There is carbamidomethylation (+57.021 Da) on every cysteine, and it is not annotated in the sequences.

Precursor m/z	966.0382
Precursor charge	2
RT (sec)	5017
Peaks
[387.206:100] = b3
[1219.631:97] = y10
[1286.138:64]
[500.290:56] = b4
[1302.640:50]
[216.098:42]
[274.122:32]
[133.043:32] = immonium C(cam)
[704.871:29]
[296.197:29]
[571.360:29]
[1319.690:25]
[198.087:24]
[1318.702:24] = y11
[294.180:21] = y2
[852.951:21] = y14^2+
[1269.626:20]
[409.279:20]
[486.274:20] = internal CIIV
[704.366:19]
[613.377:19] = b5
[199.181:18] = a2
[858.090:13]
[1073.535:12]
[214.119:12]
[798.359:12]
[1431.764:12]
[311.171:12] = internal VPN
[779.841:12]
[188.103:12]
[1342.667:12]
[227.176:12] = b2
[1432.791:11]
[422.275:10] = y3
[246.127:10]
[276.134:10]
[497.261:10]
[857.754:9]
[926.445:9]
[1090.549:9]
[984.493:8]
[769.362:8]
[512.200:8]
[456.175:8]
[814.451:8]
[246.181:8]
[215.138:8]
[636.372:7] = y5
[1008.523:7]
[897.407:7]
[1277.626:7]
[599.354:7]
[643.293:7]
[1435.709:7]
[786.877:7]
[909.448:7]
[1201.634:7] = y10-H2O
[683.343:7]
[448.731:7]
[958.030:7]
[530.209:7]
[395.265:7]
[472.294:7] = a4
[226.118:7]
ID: LLCIIVPNKEDVDKFK
Probability: 99%
Calculated mass: 1930.0598 Da | Error: +1.1 ppm | Bonds covered: 8 of 15 | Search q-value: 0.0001 | Source protein: Acetyltransferase component of pyruvate dehydrogenase complex (NEMVEDRAFT_v1g227398, A7SQK2) | Protein positions: 60-75 | Observed mass: 1930.062 Da | Stretches of unproven order: P7-D11, V12-D13, F15-K16

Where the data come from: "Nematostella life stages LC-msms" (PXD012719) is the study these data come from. The biological material was derived from Nematostella vectensis. The protease used was trypsin. Recorded with HCD fragmentation (instrument: Q Exactive).